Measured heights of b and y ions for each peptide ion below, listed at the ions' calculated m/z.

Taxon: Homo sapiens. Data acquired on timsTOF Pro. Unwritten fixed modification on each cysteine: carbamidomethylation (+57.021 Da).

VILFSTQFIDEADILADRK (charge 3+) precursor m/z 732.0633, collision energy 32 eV
213.160 ... 65 [b(2)]
326.244 ... 100 [b(3)]
861.439 ... 43 [y(15)++]
934.973 ... 99 [y(16)++]
936.519 ... 6 [b(8)]
991.515 ... 71 [y(17)++]
1048.057 ... 57 [y(18)++]

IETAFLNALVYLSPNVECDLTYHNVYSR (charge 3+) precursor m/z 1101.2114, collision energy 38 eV
243.134 ... 55 [b(2)]
415.219 ... 46 [b(4)]
562.287 ... 75 [b(5)]
638.326 ... 66 [y(5)]
675.371 ... 37 [b(6)]
775.385 ... 52 [y(6)]
789.414 ... 15 [b(7)]
860.451 ... 53 [b(8)]
885.399 ... 41 [y(14)++]
933.926 ... 39 [y(15)++]
973.535 ... 52 [b(9)]
977.442 ... 46 [y(16)++]
1033.984 ... 61 [y(17)++]
1072.604 ... 43 [b(10)]
1115.515 ... 65 [y(18)++]
1165.050 ... 54 [y(19)++]
1221.592 ... 100 [y(20)++]
1235.667 ... 19 [b(11)]
1314.132 ... 48 [y(22)++]

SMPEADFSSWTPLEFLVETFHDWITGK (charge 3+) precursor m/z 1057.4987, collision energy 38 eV
316.133 ... 28 [b(3)]
516.212 ... 30 [b(5)]
631.239 ... 66 [b(6)]
865.340 ... 22 [b(8)]
952.372 ... 48 [b(9)]
966.499 ... 56 [y(16)++]
1017.023 ... 100 [y(17)++]
1138.451 ... 74 [b(10)]
1197.094 ... 74 [y(20)++]
1363.661 ... 55 [y(23)++]
1512.692 ... 38 [b(26)++]

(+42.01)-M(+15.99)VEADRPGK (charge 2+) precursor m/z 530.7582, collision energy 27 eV
289.122 ... 51 [b(2)]
301.187 ... 31 [y(3)]
418.164 ... 100 [b(3)]
457.288 ... 30 [y(4)]
489.201 ... 49 [b(4)]
572.315 ... 56 [y(5)]
643.352 ... 12 [y(6)]
760.329 ... 66 [b(6)]
772.395 ... 52 [y(7)]
871.463 ... 61 [y(8)]
914.404 ... 36 [b(8)]

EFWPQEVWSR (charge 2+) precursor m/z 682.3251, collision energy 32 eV
277.118 ... 85 [b(2)]
448.230 ... 22 [y(3)]
463.198 ... 67 [b(3)]
547.299 ... 42 [y(4)]
676.341 ... 24 [y(5)]
804.400 ... 27 [y(6)]
817.352 ... 45 [b(6)]
901.453 ... 100 [y(7)]
1087.532 ... 45 [y(8)]

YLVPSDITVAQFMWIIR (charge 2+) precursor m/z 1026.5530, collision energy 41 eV
277.155 ... 100 [b(2)]
376.223 ... 94 [b(3)]
401.287 ... 62 [y(3)]
587.366 ... 57 [y(4)]
675.335 ... 56 [b(6)]
718.407 ... 62 [y(5)]
788.419 ... 41 [b(7)]
865.475 ... 55 [y(6)]
889.467 ... 87 [b(8)]
993.534 ... 57 [y(7)]
1064.571 ... 30 [y(8)]
1187.631 ... 31 [b(11)]
1264.687 ... 40 [y(10)]

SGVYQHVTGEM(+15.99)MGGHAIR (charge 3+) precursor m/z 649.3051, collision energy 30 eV
244.129 ... 28 [b(3)]
248.653 ... 91 [y(4)++]
288.203 ... 100 [y(2)]
359.240 ... 76 [y(3)]
371.195 ... 75 [y(7)++]
407.193 ... 41 [b(4)]
444.713 ... 50 [y(8)++]
496.299 ... 70 [y(4)]
509.234 ... 67 [y(9)++]
529.749 ... 85 [b(10)++]
535.251 ... 34 [b(5)]
537.745 ... 53 [y(10)++]
553.320 ... 31 [y(5)]
588.268 ... 45 [y(11)++]
603.266 ... 79 [b(11)++]
610.342 ... 98 [y(6)]
637.803 ... 63 [y(12)++]
672.310 ... 65 [b(6)]
706.332 ... 98 [y(13)++]
725.808 ... 37 [b(14)++]
741.382 ... 37 [y(7)]
770.361 ... 55 [y(14)++]
771.378 ... 56 [b(7)]
794.338 ... 12 [b(15)++]
851.893 ... 57 [y(15)++]
872.426 ... 11 [b(8)]
886.398 ... 30 [b(17)++]
888.418 ... 47 [y(8)]
929.448 ... 47 [b(9)]
929.938 ... 27 [y(17)++]
1017.460 ... 27 [y(9)]
1058.490 ... 32 [b(10)]
1074.482 ... 27 [y(10)]
1175.530 ... 44 [y(11)]
1205.526 ... 34 [b(11)]
1274.598 ... 36 [y(12)]

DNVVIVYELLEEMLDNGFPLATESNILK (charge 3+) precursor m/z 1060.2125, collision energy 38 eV
230.077 ... 50 [b(2)]
260.197 ... 24 [y(2)]
329.146 ... 100 [b(3)]
428.214 ... 68 [b(4)]
487.324 ... 45 [y(4)]
541.298 ... 38 [b(5)]
543.314 ... 81 [y(10)++]
574.356 ... 40 [y(5)]
616.848 ... 29 [y(11)++]
640.366 ... 8 [b(6)]
703.398 ... 22 [y(6)]
803.430 ... 30 [b(7)]
804.446 ... 58 [y(7)]
816.436 ... 32 [y(15)++]
875.483 ... 23 [y(8)]
1045.556 ... 34 [b(9)]
1067.540 ... 31 [y(19)++]
1085.620 ... 23 [y(10)]
1232.688 ... 23 [y(11)]
1270.135 ... 21 [y(22)++]

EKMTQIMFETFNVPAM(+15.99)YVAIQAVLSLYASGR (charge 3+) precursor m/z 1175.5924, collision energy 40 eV
319.172 ... 100 [y(3)]
390.210 ... 38 [y(4)]
553.273 ... 27 [y(5)]
666.357 ... 33 [y(6)]
753.389 ... 32 [y(7)]
965.541 ... 40 [y(9)]
1036.579 ... 14 [y(10)]
1138.527 ... 13 [b(9)]
1181.070 ... 6 [b(20)++]

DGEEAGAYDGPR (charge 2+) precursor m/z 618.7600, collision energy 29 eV
272.172 ... 11 [y(2)]
302.098 ... 36 [b(3)]
329.193 ... 30 [y(3)]
431.141 ... 31 [b(4)]
444.220 ... 14 [y(4)]
502.178 ... 17 [b(5)]
559.199 ... 6 [b(6)]
607.283 ... 32 [y(5)]
630.237 ... 7 [b(7)]
678.321 ... 16 [y(6)]
735.342 ... 100 [y(7)]
793.300 ... 3 [b(8)]
806.379 ... 43 [y(8)]
908.327 ... 4 [b(9)]
935.422 ... 17 [y(9)]
965.348 ... 1 [b(10)]
1064.464 ... 1 [y(10)]
1121.486 ... 2 [y(11)]

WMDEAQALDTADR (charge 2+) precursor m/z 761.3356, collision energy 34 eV
290.146 ... 73 [y(2)]
318.127 ... 56 [b(2)]
361.183 ... 61 [y(3)]
433.154 ... 26 [b(3)]
462.231 ... 25 [y(4)]
562.197 ... 43 [b(4)]
577.258 ... 100 [y(5)]
633.234 ... 35 [b(5)]
690.342 ... 54 [y(6)]
761.292 ... 62 [b(6)]
761.379 ... 35 [y(7)]
832.329 ... 59 [b(7)]
889.437 ... 37 [y(8)]
945.413 ... 33 [b(8)]
960.474 ... 21 [y(9)]
1089.517 ... 24 [y(10)]
1204.544 ... 25 [y(11)]
1335.584 ... 39 [y(12)]

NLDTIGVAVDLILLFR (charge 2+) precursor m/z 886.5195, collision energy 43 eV
343.161 ... 54 [b(3)]
444.209 ... 92 [b(4)]
548.355 ... 92 [y(4)]
614.314 ... 57 [b(6)]
661.440 ... 55 [y(5)]
713.383 ... 62 [b(7)]
774.524 ... 34 [y(6)]
784.420 ... 45 [b(8)]
889.551 ... 45 [y(7)]
988.619 ... 50 [y(8)]
1059.656 ... 73 [y(9)]
1111.599 ... 24 [b(11)]
1215.746 ... 100 [y(11)]

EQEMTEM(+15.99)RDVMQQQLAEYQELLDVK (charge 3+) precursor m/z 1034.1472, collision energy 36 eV
361.208 ... 43 [y(3)]
474.292 ... 13 [y(4)]
587.376 ... 36 [y(5)]
619.239 ... 45 [b(5)]
660.856 ... 42 [y(11)++]
698.781 ... 37 [b(11)++]
826.839 ... 62 [b(13)++]
844.477 ... 28 [y(7)]
890.869 ... 55 [b(14)++]
918.464 ... 90 [y(15)++]
947.411 ... 100 [b(15)++]
982.929 ... 99 [b(16)++]
1007.541 ... 15 [y(8)]
1047.450 ... 47 [b(17)++]
1128.982 ... 84 [b(18)++]
1136.583 ... 16 [y(9)]
1207.620 ... 27 [y(10)]
1320.705 ... 57 [y(11)]

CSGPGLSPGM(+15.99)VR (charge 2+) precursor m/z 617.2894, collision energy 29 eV
248.070 ... 21 [b(2)]
274.187 ... 19 [y(2)]
305.091 ... 37 [b(3)]
402.144 ... 37 [b(4)]
421.223 ... 28 [y(3)]
459.166 ... 14 [b(5)]
478.244 ... 22 [y(4)]
572.250 ... 22 [b(6)]
575.297 ... 100 [y(5)]
659.282 ... 35 [b(7)]
662.329 ... 56 [y(6)]
756.334 ... 13 [b(8)]
775.413 ... 19 [y(7)]
813.356 ... 13 [b(9)]
832.435 ... 14 [y(8)]
929.487 ... 24 [y(9)]
960.391 ... 6 [b(10)]
986.509 ... 18 [y(10)]
1073.541 ... 14 [y(11)]